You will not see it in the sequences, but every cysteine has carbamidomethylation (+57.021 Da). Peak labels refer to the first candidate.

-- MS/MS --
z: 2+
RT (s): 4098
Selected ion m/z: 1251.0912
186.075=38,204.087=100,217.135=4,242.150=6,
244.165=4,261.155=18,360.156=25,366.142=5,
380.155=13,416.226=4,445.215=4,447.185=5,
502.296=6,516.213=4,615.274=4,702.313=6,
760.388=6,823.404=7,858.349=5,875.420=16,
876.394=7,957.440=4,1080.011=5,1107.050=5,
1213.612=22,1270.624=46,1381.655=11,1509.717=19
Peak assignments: 242.150: int QI; 261.155: y2; 360.156: int DPF; 447.185: int PFDS; 502.296: y4; 702.313: b7; 760.388: y6; 858.349: b9-18; 875.420: y7; 957.440: b10-18; 1080.011: y19(2+); 1213.612: y10; 1270.624: y11; 1381.655: y12-17; 1509.717: y13-17
ID: AVGDPFDSSVQQGPQIDEEQLNK
Certainty: fairly confident
Close rivals: nothing close
Elemental formula: C106H165N29O41
Error: -1.6 ppm
Organism: Dreissena polymorpha
Residues the ladder does not order: A1-D4, P5-D7, S8-Q12, P14-I16, Q20-L21, N22-K23

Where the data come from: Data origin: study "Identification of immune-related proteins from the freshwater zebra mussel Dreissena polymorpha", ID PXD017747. Sample from Dreissena polymorpha. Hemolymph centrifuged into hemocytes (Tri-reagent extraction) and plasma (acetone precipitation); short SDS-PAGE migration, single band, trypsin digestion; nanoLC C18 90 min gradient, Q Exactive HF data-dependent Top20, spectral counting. The sample was digested using trypsin. The instrument in this experiment was Q Exactive HF.